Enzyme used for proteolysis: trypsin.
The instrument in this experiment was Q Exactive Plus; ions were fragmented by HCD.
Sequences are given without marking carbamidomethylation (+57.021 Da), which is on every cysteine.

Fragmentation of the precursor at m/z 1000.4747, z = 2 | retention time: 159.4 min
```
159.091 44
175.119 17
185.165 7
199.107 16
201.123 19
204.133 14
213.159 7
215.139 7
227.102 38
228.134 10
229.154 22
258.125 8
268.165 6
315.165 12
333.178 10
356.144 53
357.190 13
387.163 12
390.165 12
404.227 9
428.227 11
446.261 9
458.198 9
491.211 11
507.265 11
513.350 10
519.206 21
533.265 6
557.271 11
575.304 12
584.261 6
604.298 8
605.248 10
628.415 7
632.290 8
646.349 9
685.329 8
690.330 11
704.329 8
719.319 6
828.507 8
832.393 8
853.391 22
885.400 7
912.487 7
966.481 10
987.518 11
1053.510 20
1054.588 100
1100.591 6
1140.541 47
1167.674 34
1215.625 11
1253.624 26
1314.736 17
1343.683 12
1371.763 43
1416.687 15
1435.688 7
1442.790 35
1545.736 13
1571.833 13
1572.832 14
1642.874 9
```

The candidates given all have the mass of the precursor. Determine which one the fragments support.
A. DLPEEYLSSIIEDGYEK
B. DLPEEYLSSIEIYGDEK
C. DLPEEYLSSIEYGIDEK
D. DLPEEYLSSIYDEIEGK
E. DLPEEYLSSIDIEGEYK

D. The b and y ions that match come to 8 for A, 8 for B, 8 for C, 13 for D and 8 for E.

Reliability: firm
Fragment annotation: 201.12 = a2; 204.13 = y2; 315.17 = y3-H2O; 333.18 = y3; 356.14 = internal-PEE; 446.26 = y4; 519.21 = internal-PEEY; 575.30 = y5; 584.26 = b5; 632.29 = internal-PEEYL; 690.33 = y6; 853.39 = y7; 966.48 = y8; 1053.51 = y9; 1140.54 = y10; 1253.62 = y11; 1416.69 = y12; 1545.74 = y13